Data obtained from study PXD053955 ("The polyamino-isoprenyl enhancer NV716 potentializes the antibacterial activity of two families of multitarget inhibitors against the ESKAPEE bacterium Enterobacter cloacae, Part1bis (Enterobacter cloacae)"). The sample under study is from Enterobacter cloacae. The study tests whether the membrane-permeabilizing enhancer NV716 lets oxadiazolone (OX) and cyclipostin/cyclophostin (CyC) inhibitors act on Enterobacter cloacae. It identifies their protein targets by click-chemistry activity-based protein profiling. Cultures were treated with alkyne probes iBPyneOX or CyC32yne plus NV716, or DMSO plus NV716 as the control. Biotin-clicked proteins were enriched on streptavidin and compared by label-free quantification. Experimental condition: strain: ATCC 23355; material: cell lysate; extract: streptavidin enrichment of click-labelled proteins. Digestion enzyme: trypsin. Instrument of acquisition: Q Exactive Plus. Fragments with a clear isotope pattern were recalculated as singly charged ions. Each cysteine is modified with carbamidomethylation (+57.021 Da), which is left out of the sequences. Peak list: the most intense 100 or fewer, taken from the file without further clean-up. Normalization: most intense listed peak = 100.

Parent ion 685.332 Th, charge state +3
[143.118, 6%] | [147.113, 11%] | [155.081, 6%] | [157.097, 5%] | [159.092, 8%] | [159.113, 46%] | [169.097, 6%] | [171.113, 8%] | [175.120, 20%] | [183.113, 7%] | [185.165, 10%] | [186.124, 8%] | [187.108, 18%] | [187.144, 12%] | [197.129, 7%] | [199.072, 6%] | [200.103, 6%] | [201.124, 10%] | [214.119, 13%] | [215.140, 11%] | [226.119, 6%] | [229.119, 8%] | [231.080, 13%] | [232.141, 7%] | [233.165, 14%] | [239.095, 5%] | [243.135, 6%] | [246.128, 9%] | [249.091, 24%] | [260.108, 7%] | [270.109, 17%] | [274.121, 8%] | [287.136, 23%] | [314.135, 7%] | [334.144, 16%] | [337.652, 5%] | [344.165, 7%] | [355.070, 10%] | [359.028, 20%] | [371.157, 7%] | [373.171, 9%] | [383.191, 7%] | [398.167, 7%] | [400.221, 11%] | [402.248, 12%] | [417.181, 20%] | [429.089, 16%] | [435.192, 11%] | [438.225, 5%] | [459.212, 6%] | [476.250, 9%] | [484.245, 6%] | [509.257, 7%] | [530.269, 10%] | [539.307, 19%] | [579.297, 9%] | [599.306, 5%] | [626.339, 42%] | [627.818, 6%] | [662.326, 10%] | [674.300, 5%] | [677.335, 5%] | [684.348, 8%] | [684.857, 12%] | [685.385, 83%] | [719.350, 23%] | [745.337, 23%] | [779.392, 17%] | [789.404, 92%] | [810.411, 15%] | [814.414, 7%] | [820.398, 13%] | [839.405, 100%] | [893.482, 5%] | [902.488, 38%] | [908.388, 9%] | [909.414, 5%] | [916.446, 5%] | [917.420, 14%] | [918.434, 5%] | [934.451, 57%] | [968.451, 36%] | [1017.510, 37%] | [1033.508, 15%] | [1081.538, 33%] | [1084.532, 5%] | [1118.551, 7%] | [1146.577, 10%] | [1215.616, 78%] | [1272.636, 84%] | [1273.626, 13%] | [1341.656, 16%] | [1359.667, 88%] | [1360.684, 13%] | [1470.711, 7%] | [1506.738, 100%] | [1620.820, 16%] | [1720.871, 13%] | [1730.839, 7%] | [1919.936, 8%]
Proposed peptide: MQASGAQAYLVNTGWNGTGK - 90%
Chemical formula: C88H136N26O29S | Calculated monoisotopic mass: 2052.9687 Da | Matched intensity: 15% | Bonds covered: 11 of 19 | Precursor neutral mass: 2052.974 Da | Order taken from the database: M1-Q2, A3-Q7, N16-G19
Labelled peaks: y1 147.113, y5 476.250, y6 662.326, y7 719.350, y8 820.398, y9 934.451, y10 1033.508, y11 1146.577, b2 260.108, b7 674.300, b8 745.337, b9 908.388, y2-H2O 186.124, y2-NH3 187.108, y5-NH3 459.212, y9-H2O 916.446, y9-NH3 917.420, y16-NH3++ 810.411, imm. W 159.092
Probably co-isolated: SVM[Oxidation]TLFSGPTDIYSHQVR/3 at m/z 685.34, with y1 175.120, b3 334.144, y3 402.248, b4 435.192, y4 539.307, y5 626.339, y6 789.404, b8 839.405, y7 902.488, y8 1017.510, y10 1215.616, y11 1272.636, y12 1359.667, y13 1506.738, y15 1720.871